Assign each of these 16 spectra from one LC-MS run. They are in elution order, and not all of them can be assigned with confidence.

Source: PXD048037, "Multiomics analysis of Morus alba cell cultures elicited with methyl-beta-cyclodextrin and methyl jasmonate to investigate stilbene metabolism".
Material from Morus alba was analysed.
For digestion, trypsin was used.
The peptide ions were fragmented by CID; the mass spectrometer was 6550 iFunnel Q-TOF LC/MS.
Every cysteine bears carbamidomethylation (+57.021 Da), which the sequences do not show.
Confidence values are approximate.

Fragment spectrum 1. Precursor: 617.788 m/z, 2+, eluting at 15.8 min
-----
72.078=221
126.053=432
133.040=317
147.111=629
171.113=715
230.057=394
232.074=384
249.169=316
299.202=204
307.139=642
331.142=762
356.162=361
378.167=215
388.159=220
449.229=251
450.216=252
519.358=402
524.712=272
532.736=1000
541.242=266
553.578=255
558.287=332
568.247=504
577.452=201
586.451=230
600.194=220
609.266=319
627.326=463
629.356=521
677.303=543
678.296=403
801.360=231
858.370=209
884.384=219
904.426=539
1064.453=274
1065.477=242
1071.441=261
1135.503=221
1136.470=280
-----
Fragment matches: y1 +K 147.111, y2 +C 307.139, y6 677.303, y8 +NL 904.426, y9 +C 1064.453, y9^2 532.736, y10 +A 1135.503, y10^2 568.247, b2 +VA 171.113, b3 +C 331.142, b5-17 541.242, b10-17 1071.441, parent-17^2 609.266, internal AC 232.074, imm(V) 72.078
Proposed peptides:
1) VACNLNNAACK 0.99
Modifications: only the fixed ones
Calculated mass: 1233.5594 Da
Backbone bonds with an ion: 6 of 10
Residues the ladder does not order: N4-L5, N6-A9

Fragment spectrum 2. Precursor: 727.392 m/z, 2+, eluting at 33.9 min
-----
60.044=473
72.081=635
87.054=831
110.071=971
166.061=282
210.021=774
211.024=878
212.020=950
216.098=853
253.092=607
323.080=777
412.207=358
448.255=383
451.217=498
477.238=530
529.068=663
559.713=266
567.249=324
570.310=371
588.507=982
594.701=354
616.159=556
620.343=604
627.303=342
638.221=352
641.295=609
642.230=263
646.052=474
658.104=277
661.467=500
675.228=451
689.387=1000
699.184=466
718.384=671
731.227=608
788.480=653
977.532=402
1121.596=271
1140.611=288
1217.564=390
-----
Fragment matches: y5 477.238, y7 +LV 689.387, y11^2 570.310, b2 +SQ 216.098, b5 +VHD 567.249, b9 977.532, y11-18 1121.596, a1 60.044, parent-18^2 718.384, imm(V) 72.081, imm(H) 110.071
Proposed peptides:
1) SQVHDVVLVGGSTR 0.90
Modifications: none
Calculated mass: 1452.7685 Da
Backbone bonds with an ion: 5 of 13
Residues the ladder does not order: S1-Q2, H4-D5, L8-V9, G10-R14

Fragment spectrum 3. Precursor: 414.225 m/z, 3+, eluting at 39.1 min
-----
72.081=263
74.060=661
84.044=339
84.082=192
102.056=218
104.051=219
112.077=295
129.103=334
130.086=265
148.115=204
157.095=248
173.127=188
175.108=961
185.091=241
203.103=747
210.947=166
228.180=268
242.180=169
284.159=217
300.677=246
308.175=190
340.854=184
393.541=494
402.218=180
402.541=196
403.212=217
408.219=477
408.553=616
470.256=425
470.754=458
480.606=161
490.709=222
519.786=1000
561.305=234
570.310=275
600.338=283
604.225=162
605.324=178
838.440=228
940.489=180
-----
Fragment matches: y1^2 +K 74.060, y7 838.440, y8^2 +T 470.256, y9^2 +V 519.786, y10^2 +T 570.310, b2 +TT 203.103, b4 +VT 403.212, y1-18 129.103, y1-17 130.086, y10-18^2 561.305, b2-18 185.091, b3-18 284.159, a2 175.108, parent-18^3 408.219, parent-17^3 408.553, internal GV 157.095, imm(V) 72.081, imm(E-18) 84.044, imm(K-17) 84.082, imm(E) 102.056, imm(M) 104.051, y8^2 isotope 470.754
Proposed peptides:
1) TTVTGVEMFKK 0.99
Modifications: none
Calculated mass: 1239.6533 Da
Backbone bonds with an ion: 5 of 10
Residues the ladder does not order: G5-K10

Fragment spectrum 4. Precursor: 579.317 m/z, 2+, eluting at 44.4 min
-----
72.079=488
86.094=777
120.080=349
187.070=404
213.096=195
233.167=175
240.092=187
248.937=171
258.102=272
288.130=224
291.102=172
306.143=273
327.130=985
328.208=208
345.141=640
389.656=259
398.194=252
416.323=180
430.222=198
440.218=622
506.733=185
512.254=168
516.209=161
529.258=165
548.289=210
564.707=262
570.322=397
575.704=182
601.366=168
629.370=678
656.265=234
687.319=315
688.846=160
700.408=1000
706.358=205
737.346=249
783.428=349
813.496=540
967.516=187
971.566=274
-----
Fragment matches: y6 629.370, y7 +A 700.408, y8 +I 813.496, y10 +GT 971.566, b2 +DA 187.070, b4 +GT 345.141, b6 +IA 529.258, b4-18 327.130, b5-18 440.218, parent-18^2 570.322, imm(V) 72.079, imm(L/I) 86.094
Proposed peptides:
1) DAGTIAGLNVAR 0.90
Modifications: none
Calculated mass: 1156.6200 Da
Backbone bonds with an ion: 4 of 11
Residues the ladder does not order: D1-A2, G3-T4, G7-R12

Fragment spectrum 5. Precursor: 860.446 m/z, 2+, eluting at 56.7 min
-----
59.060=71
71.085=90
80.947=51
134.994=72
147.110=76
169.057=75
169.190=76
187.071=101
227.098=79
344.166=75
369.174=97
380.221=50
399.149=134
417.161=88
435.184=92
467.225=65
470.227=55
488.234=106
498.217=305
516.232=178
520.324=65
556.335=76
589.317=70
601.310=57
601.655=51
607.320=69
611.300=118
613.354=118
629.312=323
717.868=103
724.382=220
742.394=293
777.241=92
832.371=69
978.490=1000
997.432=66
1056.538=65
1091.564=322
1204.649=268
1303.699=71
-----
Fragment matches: y1 +K 147.110, y9 978.490, y10 +L 1091.564, y11 +L 1204.649, b2 +EG 187.071, b4 +ET 417.161, b5 +V 516.232, b6 +L 629.312, b7 +L 742.394, b4-18 399.149, b5-18 498.217, b6-18 611.300, b7-18 724.382, a5 488.234
Proposed peptides:
1) EGETVLLPEYGGTQVK 0.90
Modifications: none
Calculated mass: 1718.8727 Da
Backbone bonds with an ion: 6 of 15
Residues the ladder does not order: E1-G2, E3-T4, P8-V15

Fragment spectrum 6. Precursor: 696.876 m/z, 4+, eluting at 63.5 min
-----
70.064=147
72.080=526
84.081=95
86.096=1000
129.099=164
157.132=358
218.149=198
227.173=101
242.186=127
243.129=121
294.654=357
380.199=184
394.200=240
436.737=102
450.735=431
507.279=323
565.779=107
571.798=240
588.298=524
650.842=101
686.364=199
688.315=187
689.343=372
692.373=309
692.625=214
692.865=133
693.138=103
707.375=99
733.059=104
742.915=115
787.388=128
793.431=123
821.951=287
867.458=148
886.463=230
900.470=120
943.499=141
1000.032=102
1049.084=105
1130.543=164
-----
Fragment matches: y2 +AK 218.149, y6 588.298, y6^2 294.654, y7 +T 689.343, y11 1130.543, y11^2 565.779, y13^2 +LK 686.364, y14^2 +L 742.915, y15^2 +T 793.431, y16^2 +G 821.951, y17^2 +E 886.463, y20^2 +VLL 1049.084, y24^3 867.458, b6 688.315, b7 +V 787.388, b7^2 394.200, b8 +L 900.470, b8^2 450.735, b9^2 +L 507.279, b10^2 +E 571.798, b12^2 +GT 650.842, b13^2 +L 707.375, b20^3 733.059, a2 157.132, parent-18^4 692.373, parent-17^4 692.625, internal LL 227.173, internal LK 242.186, imm(P) 70.064, imm(V) 72.080, imm(K-17) 84.081, imm(L/I) 86.096
Proposed peptides:
1) ALNDHHVLLEGTLLKPNMVTPGSEAK 0.99
Modifications: none
Calculated mass: 2783.4640 Da
Backbone bonds with an ion: 13 of 25
Residues the ladder does not order: A1-L2, N3-H6, L14-K15, P16-V19, P21-E24, A25-K26

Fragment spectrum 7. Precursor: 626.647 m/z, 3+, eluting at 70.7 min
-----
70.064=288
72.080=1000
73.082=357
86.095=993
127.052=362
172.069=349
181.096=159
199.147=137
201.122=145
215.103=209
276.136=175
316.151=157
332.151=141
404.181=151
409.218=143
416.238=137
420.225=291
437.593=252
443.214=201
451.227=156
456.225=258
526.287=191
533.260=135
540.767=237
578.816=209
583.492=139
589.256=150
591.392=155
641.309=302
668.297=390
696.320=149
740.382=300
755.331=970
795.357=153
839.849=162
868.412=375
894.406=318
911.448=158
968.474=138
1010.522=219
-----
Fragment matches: y3 +FSR 409.218, y6 +DGS 668.297, y7 +S 755.331, y8 +L 868.412, b2 +GN 172.069, b9 911.448, b10 +V 1010.522, b5-18 451.227, b8-17 795.357, b9-17 894.406, internal TV 201.122, internal VD 215.103, internal LSD 316.151, internal VEVD 443.214, internal PTVEV 526.287, internal PTVEVD 641.309, imm(P) 70.064, imm(V) 72.080, imm(L/I) 86.095
Proposed peptides:
1) GNPTVEVDVVLSDGSFSR 0.90
Modifications: none
Calculated mass: 1876.9167 Da
Backbone bonds with an ion: 6 of 17
Residues the ladder does not order: G1-N2, P3-V9, D13-S15, F16-R18

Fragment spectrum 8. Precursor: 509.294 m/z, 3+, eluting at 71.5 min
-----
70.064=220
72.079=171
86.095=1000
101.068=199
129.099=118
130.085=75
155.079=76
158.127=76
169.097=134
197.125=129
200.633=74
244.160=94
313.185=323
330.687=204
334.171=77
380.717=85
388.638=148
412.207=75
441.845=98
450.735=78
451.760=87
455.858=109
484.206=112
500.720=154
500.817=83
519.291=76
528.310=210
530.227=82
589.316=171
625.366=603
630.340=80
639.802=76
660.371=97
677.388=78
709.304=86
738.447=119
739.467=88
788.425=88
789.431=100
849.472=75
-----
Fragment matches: y5 528.310, y6 +P 625.366, y6^2 313.185, y7 +L 738.447, b6 660.371, b7 +Q 788.425, y1-17 130.085, y8-17 849.472, internal AP 169.097, imm(P) 70.064, imm(V) 72.079, imm(L/I) 86.095
Proposed peptides:
1) IGVNYLQLPVNAPK 0.90
Modifications: none
Calculated mass: 1524.8664 Da
Backbone bonds with an ion: 4 of 13
Residues the ladder does not order: I1-L6, V10-K14

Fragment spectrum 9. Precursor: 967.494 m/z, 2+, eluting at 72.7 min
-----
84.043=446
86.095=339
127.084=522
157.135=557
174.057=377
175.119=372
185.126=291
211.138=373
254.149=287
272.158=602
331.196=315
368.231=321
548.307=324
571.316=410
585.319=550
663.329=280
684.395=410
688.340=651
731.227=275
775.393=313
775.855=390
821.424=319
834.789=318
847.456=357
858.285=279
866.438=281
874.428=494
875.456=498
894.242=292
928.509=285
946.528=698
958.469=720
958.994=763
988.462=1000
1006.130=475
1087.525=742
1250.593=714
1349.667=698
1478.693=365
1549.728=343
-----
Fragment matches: y1 +R 175.119, y6 688.340, y8 +DA 874.428, y9 +N 988.462, y10 +V 1087.525, y11 +Y 1250.593, y12 +V 1349.667, y13 +E 1478.693, y14 +A 1549.728, b2 +LA 185.126, b3 +S 272.158, b6 +LAE 585.319, b7 +V 684.395, b8 +Y 847.456, b9 +V 946.528, y16-18^2 866.438, b3-18 254.149, b9-18 928.509, a2 157.135, parent-18^2 958.469, parent-17^2 958.994, imm(E-18) 84.043, imm(L/I) 86.095
Proposed peptides:
1) LASLAEVYVNDAFGTAHR 0.95
Modifications: none
Calculated mass: 1932.9694 Da
Backbone bonds with an ion: 11 of 17
Residues the ladder does not order: L1-A2, D11-A12, F13-H17

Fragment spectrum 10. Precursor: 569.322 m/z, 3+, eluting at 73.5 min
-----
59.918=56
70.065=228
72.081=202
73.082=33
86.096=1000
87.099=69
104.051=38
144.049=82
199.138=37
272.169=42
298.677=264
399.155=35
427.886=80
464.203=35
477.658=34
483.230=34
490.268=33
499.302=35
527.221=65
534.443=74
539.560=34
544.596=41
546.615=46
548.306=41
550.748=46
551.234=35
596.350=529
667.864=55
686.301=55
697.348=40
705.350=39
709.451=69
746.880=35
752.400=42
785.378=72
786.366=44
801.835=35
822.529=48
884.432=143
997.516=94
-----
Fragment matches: y2 +PR 272.169, y5 +AGV 499.302, y6 +P 596.350, y6^2 298.677, y8 +II 822.529, b7 686.301, b8 +V 785.378, b9 +V 884.432, b10 +I 997.516, imm(P) 70.065, imm(V) 72.081, imm(L/I) 86.096, imm(L/I) isotope 87.099
Proposed peptides:
1) EALEGADVVIIPAGVPR 0.90
Modifications: none
Calculated mass: 1704.9410 Da
Backbone bonds with an ion: 7 of 16
Residues the ladder does not order: E1-D7, A13-V15, P16-R17

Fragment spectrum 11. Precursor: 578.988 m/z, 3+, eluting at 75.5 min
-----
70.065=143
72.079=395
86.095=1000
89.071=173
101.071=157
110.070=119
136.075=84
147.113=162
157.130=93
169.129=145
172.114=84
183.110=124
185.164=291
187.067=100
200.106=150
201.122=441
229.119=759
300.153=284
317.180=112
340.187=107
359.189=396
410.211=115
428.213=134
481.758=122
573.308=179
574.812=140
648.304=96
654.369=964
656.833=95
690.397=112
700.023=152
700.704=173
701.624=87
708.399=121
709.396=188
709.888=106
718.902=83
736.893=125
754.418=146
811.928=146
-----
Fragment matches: y1 +K 147.113, y3 +PD 359.189, y6 +HIV 708.399, y11^2 654.369, b2 +LD 229.119, b3 +A 300.153, b4 +Q 428.213, y6-18 690.397, y12-18^2 709.396, y12-17^2 709.888, a2 201.122, parent-17^3 573.308, internal PEL 340.187, imm(P) 70.065, imm(V) 72.079, imm(L/I) 86.095, imm(Q) 101.071, imm(H) 110.070
Proposed peptides:
1) LDAQPELFIHIVPDK 0.90
Modifications: none
Calculated mass: 1733.9352 Da
Backbone bonds with an ion: 6 of 14
Residues the ladder does not order: L1-D2, P5-I9, H10-V12, P13-D14

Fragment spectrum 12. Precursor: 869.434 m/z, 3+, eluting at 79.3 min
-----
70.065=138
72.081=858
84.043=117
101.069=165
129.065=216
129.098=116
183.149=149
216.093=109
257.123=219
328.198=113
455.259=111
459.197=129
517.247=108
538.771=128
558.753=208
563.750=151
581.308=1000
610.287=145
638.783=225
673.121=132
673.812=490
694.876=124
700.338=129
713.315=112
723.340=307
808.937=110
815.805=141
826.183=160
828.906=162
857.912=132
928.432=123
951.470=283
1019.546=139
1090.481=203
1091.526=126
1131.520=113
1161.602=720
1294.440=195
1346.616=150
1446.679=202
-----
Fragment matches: y9 951.470, y11 +PL 1161.602, y11^2 581.308, y13^2 +QV 694.876, b11 1090.481, b14 +GAQ 1346.616, b14^2 673.812, b15^2 +V 723.340, y3-18 328.198, b19-17^2 928.432, internal GA 129.065, internal GAQ 257.123, imm(P) 70.065, imm(V) 72.081, imm(Q-17) 84.043
Proposed peptides:
1) DSGFYGGHGIVGAQVPLGCGLAFAQK 0.60

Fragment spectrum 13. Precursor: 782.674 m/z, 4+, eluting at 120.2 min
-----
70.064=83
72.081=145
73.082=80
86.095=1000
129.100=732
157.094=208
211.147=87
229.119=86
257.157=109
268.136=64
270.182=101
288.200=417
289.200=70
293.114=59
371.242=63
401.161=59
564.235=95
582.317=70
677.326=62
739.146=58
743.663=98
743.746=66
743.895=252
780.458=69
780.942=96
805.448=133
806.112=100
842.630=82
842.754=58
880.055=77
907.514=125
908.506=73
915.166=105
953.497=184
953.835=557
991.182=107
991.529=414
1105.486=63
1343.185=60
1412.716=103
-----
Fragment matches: y2 +IR 288.200, y7 907.514, y20^3 805.448, y23^3 +DTI 915.166, y24^3 +D 953.497, y25^3 +I 991.182, b3 +GVI 270.182, a2 129.100, internal IP 211.147, internal ID 229.119, imm(P) 70.064, imm(V) 72.081, imm(L/I) 86.095, y24^3 isotope 953.835
Proposed peptides:
1) GVIDDTIGEGTHFLIPWLQKPFIFDIR 0.60

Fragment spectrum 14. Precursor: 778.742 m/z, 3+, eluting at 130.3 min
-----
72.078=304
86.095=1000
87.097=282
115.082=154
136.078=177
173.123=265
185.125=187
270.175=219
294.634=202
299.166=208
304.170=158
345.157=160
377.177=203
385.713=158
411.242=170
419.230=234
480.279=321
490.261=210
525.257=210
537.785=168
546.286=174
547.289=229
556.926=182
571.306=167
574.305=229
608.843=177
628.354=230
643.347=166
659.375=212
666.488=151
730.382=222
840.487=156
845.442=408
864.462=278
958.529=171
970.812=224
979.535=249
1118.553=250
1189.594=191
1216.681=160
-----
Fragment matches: y4 546.286, y5 +L 659.375, y7 +GE 845.442, y8 +I 958.529, y9 +C 1118.553, y10 +A 1189.594, y18^2 979.535, b4 377.177, b5 +L 490.261, b13 1216.681, y6-18^2 385.713, internal AYAL 419.230, imm(V) 72.078, imm(L/I) 86.095, imm(Y) 136.078
Proposed peptides:
1) AAYALSEGLGVIACIGELLEER 0.90
Modifications: only the fixed ones
Calculated mass: 2333.1937 Da
Backbone bonds with an ion: 8 of 21
Residues the ladder does not order: A1-A4, S6-I12, G16-E17, L19-R22

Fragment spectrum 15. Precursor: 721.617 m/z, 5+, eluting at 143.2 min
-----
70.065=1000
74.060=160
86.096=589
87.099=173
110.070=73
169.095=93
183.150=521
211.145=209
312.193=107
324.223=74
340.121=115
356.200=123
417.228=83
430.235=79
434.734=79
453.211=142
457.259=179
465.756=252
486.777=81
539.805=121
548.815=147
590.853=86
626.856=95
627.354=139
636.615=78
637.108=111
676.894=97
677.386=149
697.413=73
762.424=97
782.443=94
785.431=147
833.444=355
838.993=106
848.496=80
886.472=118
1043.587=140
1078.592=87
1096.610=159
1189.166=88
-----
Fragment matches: y4 457.259, y6 +GI 627.354, y8 +GT 785.431, y9 +T 886.472, y11 +PI 1096.610, y11^2 548.815, b3 +DSH 340.121, b4 +I 453.211, b7 +PVL 762.424, b8 +A 833.444, b8^2 417.228, b9^2 +P 465.756, b10 +L 1043.587, y9-18^2 434.734, y11-18 1078.592, y11-18^2 539.805, b23-18^2 1189.166, internal IP-28 183.150, internal IP 211.145, internal TIP 312.193, imm(P) 70.065, imm(T) 74.060, imm(L/I) 86.096, imm(H) 110.070
Proposed peptides:
1) DSHIPVLAPLPIGFAVFVVHLATIPITGTGINPAR 0.90
Modifications: none
Calculated mass: 3603.0341 Da
Backbone bonds with an ion: 11 of 34
Residues the ladder does not order: D1-H3, P5-L7, P11-I24, P25-I26, G28-T29, G30-I31, N32-R35

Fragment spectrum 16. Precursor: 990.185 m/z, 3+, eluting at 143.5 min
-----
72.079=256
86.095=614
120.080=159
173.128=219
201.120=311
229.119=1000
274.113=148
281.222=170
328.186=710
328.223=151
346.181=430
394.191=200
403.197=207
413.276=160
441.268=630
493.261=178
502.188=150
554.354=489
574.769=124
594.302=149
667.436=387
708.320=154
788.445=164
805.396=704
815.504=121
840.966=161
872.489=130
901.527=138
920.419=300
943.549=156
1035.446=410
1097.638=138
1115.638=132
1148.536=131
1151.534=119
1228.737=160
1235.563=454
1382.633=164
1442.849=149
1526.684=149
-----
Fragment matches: y3 +GNR 346.181, y4 +F 493.261, y5 +T 594.302, y7 +PN 805.396, y7^2 403.197, y8 +D 920.419, y9 +D 1035.446, y10 +L 1148.536, y10^2 574.769, y11 +S 1235.563, y12 +F 1382.633, y14 +SG 1526.684, y21^2 1151.534, b2 +DL 229.119, b3 +V 328.186, b4 +L 441.268, b5 +L 554.354, b6 +L 667.436, b8 +FE 943.549, b10 +TA 1115.638, b11 +L 1228.737, b13 +LT 1442.849, y7-18^2 394.191, b10-18 1097.638, a2 201.120, a4 413.276, internal LLT 328.223, imm(V) 72.079, imm(L/I) 86.095, imm(F) 120.080
Proposed peptides:
1) DLVLLLFETALLTSGFSLDDPNTFGNR 0.99
Modifications: none
Calculated mass: 2967.5230 Da
Backbone bonds with an ion: 18 of 26
Residues the ladder does not order: D1-L2, F7-E8, T9-A10, L12-T13, S14-G15, P21-N22, G25-R27